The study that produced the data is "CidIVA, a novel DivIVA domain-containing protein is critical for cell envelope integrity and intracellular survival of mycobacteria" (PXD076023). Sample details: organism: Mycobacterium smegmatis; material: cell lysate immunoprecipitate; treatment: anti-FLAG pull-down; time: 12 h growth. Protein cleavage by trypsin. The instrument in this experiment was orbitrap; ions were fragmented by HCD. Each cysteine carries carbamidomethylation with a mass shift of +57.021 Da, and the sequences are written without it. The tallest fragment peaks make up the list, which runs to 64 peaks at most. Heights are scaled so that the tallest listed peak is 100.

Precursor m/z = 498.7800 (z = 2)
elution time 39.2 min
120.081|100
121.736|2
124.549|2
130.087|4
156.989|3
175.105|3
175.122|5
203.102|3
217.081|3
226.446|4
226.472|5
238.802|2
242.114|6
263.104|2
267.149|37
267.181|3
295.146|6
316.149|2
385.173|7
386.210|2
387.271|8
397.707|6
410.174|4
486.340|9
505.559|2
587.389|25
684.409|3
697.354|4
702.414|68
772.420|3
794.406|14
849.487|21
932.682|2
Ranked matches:
1) FFDTVLVR (99%)
Modified residues: none
Elemental formula: C48H73N11O12
Precursor mass error: +1.4 ppm
Cleavages seen: 6 of 7
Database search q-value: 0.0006
Order not fixed by the main ion series: L6-V7
Matched peaks:
- immonium F, 120.08
- y1, 175.12
- int. DT, 217.08
- int. FD, 263.10
- a2, 267.15
- b2, 295.15
- int. DTV, 316.15
- y3, 387.27
- b3, 410.17
- y4, 486.34
- y5, 587.39
- y6-18, 684.41
- y6, 702.41
- y7, 849.49